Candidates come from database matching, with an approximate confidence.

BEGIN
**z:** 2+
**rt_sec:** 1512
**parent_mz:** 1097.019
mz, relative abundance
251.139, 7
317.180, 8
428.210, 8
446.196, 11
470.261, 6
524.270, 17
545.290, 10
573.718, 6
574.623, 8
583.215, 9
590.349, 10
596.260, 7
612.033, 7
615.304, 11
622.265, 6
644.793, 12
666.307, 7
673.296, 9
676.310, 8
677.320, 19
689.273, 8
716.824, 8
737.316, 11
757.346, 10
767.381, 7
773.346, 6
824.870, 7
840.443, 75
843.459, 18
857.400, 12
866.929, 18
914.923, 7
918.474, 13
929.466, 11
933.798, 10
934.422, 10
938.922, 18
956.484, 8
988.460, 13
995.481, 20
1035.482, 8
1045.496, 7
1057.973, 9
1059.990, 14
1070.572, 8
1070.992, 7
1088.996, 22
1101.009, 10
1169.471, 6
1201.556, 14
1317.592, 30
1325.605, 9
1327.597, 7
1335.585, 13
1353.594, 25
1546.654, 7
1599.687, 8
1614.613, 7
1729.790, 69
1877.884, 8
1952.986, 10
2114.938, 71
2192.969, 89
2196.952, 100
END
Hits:
1. ALPPNTSNAEENDPPTVELQG (probable)
Formula: C92H145N25O37; Share of listed intensity explained: 26%; Bond coverage: 6 of 20; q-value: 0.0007; Order not shown by the fragments: A1-T6, S7-A9, E11-D13, P14-T16, V17-E18, L19-G21
Ion assignments:
y3: 317.18
y4-H2O: 428.21
internal-VELQ: 470.26
internal-PPTVE: 524.27
y5: 545.29
y8: 840.44
b10: 995.48
y12: 1327.60
b13-H2O: 1335.59
b13: 1353.59
y15: 1599.69
b17-H2O: 1729.79

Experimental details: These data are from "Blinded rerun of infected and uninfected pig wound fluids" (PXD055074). Species of origin: Sus scrofa domesticus. Blinded re-analysis of 12 day-1 wound fluid samples from minipig partial thickness wounds that were infected with Staphylococcus aureus, Pseudomonas aeruginosa, or left uninfected (4 per group), to test whether the peptide extraction and LC-MS/MS peptidomics workflow is reproducible. Sample order was randomized and the key kept secret. The sample: material: wound fluid from dressing; time: 24 hours post infection (day 1); extract: endogenous peptides (30 kDa filtrate). The protease here was trypsin. These spectra were measured on timsTOF HT.